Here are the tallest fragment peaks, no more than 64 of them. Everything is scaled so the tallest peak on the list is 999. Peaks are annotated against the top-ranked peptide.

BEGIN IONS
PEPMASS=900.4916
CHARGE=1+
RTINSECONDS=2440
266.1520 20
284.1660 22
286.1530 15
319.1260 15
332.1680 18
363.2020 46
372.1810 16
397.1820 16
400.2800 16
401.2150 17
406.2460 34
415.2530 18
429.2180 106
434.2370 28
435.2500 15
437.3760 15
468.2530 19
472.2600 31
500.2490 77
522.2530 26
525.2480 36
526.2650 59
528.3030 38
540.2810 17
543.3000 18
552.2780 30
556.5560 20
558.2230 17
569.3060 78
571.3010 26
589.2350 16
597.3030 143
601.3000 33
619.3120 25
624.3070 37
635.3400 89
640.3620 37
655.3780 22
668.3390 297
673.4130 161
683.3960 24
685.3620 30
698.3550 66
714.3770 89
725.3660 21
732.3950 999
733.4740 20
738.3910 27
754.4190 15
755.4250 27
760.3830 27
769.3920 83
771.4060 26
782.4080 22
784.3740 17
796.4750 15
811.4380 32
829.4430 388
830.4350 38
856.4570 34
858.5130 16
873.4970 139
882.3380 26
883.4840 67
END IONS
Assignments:
mz,ion
266.1520,b3
363.2020,b4
406.2460,a5
429.2180,int PPAY
434.2370,b5
500.2490,int PPAYA
526.2650,int PPPAY
569.3060,a6
597.3030,b6
601.3000,int PPAYAT
635.3400,y6
668.3390,b7
714.3770,y7-H2O
732.3950,y7
769.3920,b8
811.4380,y8-H2O
829.4430,y8
830.4350,y8 13C
ID: APPPAYATL 0.99
Modified residues: none
Chemical formula: C43H65N9O12
Share of listed intensity explained: 66%
Taxon: Homo sapiens
Neutral mass: 899.484 Da
Order taken from the database: none

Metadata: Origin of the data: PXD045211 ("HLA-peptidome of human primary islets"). Species of origin: Homo sapiens. Conditions of this sample: material: pancreatic islets; clinical group: non-diabetic donor; treatment: none (untreated); extract: HLA class I-bound peptides (W6/32 immunoprecipitation). No digest: the peptides were measured without adding a protease. Acquired on timsTOF SCP.